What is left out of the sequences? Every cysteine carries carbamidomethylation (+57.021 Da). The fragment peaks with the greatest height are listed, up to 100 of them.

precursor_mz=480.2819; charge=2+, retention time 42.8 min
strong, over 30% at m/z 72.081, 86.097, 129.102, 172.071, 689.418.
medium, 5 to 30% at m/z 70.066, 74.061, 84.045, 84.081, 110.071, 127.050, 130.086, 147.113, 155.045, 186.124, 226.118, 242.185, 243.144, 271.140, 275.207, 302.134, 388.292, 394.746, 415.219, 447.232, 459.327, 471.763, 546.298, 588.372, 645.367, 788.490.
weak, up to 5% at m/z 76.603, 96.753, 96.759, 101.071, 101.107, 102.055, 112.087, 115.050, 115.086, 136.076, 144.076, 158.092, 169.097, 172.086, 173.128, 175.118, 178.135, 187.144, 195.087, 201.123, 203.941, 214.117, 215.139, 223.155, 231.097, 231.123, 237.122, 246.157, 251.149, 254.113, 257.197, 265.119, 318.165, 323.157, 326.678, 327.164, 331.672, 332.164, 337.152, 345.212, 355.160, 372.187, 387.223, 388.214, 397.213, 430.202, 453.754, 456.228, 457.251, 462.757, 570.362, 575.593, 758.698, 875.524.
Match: GNVTEAIKK
Confidence: near certain
Other contenders: none
Chemical formula: C41H74N12O14
Calculated mass: 958.5447 Da
Bond coverage: 7 of 8
Order taken from the database: G1-N2
Ion assignments:
m/z 72.081: imm V
m/z 74.061: imm T
m/z 84.045: imm E-H2O
m/z 84.081: imm K-NH3
m/z 86.097: imm L/I
m/z 101.107: imm K
m/z 102.055: imm E
m/z 129.102: y1-H2O
m/z 130.086: y1-NH3
m/z 144.076: a2
m/z 147.113: y1
m/z 155.045: b2-NH3
m/z 172.071: b2
m/z 173.128: int(VT-CO)
m/z 186.124: int(NV-CO)
m/z 201.123: int(VT)
m/z 214.117: int(NV)
m/z 231.097: int(TE)
m/z 242.185: int(IK)
m/z 243.144: a3
m/z 254.113: b3-NH3
m/z 257.197: y2-H2O
m/z 271.140: b3
m/z 275.207: y2
m/z 302.134: int(TEA)
m/z 345.212: y6(2+)
m/z 355.160: b4-NH3
m/z 372.187: b4
m/z 388.292: y3
m/z 394.746: y7(2+)
m/z 415.219: int(TEAI)
m/z 459.327: y4
m/z 471.763: p-NH3(2+)
m/z 570.362: y5-H2O
m/z 588.372: y5
m/z 689.418: y6
m/z 788.490: y7

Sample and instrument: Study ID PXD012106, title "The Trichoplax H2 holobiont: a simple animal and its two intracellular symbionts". Sample origin: Trichoplax sp. H2. Sample details: material: whole animals. Digestion enzyme: trypsin. Instrument: Q Exactive; fragmentation: HCD.